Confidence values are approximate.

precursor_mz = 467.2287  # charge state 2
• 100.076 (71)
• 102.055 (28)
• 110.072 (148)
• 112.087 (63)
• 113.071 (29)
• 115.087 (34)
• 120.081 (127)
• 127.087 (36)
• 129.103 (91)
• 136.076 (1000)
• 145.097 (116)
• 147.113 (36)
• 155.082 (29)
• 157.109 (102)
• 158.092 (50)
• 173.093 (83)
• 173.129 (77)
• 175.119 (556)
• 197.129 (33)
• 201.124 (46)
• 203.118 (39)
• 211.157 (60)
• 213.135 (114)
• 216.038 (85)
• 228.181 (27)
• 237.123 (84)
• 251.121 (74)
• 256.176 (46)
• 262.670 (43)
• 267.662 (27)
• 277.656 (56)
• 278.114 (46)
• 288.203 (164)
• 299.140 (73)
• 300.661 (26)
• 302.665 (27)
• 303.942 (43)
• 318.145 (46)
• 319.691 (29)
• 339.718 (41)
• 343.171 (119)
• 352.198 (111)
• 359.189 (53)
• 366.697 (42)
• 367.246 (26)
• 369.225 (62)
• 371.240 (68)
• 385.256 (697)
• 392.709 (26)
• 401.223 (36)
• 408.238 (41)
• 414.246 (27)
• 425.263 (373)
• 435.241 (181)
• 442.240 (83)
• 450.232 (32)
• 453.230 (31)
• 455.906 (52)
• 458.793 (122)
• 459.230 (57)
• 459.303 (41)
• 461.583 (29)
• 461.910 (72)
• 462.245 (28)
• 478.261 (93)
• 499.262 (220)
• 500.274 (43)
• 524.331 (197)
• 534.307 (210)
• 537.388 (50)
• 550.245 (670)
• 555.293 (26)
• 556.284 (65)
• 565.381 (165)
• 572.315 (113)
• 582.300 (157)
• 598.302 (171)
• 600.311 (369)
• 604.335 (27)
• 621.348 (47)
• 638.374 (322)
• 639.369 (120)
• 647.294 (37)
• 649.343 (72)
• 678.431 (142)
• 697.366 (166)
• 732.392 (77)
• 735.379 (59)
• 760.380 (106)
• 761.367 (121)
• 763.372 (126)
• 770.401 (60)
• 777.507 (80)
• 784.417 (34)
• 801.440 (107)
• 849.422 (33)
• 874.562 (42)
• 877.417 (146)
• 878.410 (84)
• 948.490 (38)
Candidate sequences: {"ATYYIM(ox)R": "98%"}
Mods: oxidation on M6; Chemical formula: C42H64N10O12S; Calculated monoisotopic mass: 932.4426 Da; Explained intensity: 27%; Protein's organism: Mus musculus; Neutral mass: 932.443 Da; Residues the ladder does not order: A1-T2, I5-M6
Fragment annotation: Imm-R-17 112.087; Imm-Y 136.076; a2 145.097; b2-18 155.082; y1-18 157.109; y1-17 158.092; b2 173.093; y1 175.119; b3-18 318.145; y3-64 371.240; y3 435.241; y4-64 534.307; y4 598.302; y5-64 697.366; y5 761.367
Probable co-eluting peptide: RGEVGTYNVHLR [z=3] - y2 288.203; b3 343.171; y3 425.263; b4 442.240; b5 499.262; y4 524.331; b6 600.311; y5 638.374; b7 763.372; y6 801.440; b8 877.417

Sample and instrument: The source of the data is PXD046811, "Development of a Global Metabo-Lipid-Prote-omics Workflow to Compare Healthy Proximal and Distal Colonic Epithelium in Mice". The sample was sourced from Mus musculus. Experimental condition: genotype: wild type; health: healthy. Digestion was done with trypsin. Instrument used: Q Exactive HF-X. Fragmentation used: HCD.